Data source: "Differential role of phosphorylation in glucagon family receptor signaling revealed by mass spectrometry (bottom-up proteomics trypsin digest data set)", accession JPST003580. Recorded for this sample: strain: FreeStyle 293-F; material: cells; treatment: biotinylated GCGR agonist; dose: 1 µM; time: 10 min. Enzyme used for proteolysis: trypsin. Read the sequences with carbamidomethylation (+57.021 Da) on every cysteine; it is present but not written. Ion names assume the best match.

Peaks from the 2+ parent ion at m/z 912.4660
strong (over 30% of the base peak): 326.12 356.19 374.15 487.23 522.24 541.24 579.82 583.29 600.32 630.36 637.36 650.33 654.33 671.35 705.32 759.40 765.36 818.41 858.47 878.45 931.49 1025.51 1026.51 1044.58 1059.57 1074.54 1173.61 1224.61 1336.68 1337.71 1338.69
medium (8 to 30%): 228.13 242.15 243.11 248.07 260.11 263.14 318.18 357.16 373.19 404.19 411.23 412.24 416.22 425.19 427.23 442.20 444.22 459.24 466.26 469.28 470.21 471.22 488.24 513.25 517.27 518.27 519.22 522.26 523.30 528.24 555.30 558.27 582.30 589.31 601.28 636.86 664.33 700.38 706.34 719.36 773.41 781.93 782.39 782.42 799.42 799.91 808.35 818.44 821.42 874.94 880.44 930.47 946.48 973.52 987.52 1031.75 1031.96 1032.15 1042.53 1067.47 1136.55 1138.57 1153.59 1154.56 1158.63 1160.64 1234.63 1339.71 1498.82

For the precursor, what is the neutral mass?
Take the m/z, subtract 1.00728, multiply what remains by 2, and you get 1822.917 Da.

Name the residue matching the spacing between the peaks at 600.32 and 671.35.
The residue mass of alanine (A) is 71.04, which matches the gap of 71.03.

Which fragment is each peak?
228.13 is b2, 326.12 is y2, 356.19 is b4, 357.16 is int PVC, 373.19 is int AGML, 374.15 is int NAGM, 425.19 is y3, 459.24 is a5, 470.21 is b5-NH3, 487.23 is b5, 522.24 is y4, 582.30 is b6-H2O, 583.29 is b6-NH3, 600.32 is b6, 650.33 is y5, 654.33 is b7-NH3, 671.35 is b7, 700.38 is b13++, 765.36 is y6, 782.39 is b8-NH3, 799.42 is b8, 821.42 is b15-NH3++, 878.45 is y7, 946.48 is b9, 1025.51 is y8, 1026.51 is y8 iso1, 1042.53 is b10-NH3, 1059.57 is b10, 1136.55 is y9-NH3, 1153.59 is y9, 1224.61 is y10, 1337.71 is y11, 1498.82 is b14

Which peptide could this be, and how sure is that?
{"INAGMLAQFIDKPVCF": 0.99}

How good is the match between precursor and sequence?
Compared with the calculated m/z (912.4628), the error amounts to +3.5 ppm.